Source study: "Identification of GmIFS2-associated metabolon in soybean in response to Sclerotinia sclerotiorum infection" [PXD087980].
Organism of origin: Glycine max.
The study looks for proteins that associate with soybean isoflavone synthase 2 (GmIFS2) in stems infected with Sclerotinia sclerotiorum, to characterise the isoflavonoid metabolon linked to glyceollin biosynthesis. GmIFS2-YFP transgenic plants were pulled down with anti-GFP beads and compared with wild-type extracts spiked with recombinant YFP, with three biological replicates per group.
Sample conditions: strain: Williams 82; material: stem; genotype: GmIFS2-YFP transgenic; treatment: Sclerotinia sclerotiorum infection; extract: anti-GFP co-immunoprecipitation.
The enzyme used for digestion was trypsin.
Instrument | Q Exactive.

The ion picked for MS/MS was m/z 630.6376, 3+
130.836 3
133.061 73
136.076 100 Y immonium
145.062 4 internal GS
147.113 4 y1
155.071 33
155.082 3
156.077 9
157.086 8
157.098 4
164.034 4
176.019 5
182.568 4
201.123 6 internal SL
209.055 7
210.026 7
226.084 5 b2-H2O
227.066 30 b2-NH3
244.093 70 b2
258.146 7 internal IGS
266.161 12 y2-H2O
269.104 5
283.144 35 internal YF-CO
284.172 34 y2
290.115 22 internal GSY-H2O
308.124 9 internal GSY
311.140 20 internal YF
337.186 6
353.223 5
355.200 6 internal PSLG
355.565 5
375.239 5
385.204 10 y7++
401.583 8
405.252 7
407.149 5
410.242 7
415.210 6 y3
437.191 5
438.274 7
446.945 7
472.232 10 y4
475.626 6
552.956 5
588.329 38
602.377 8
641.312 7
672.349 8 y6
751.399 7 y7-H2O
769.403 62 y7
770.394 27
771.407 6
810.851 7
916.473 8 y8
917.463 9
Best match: DQIGSYFYFPSLGMHK
P(correct): 0.99
Chemical formula: C89H124N20O24S
Monoisotopic mass: 1888.8818 Da
Precursor mass error: +4.8 ppm
Bond coverage: 8 of 15
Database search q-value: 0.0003
Measured neutral mass: 1888.891 Da
Stretches of unproven order: D1-Q2, I3-Y8, S11-L12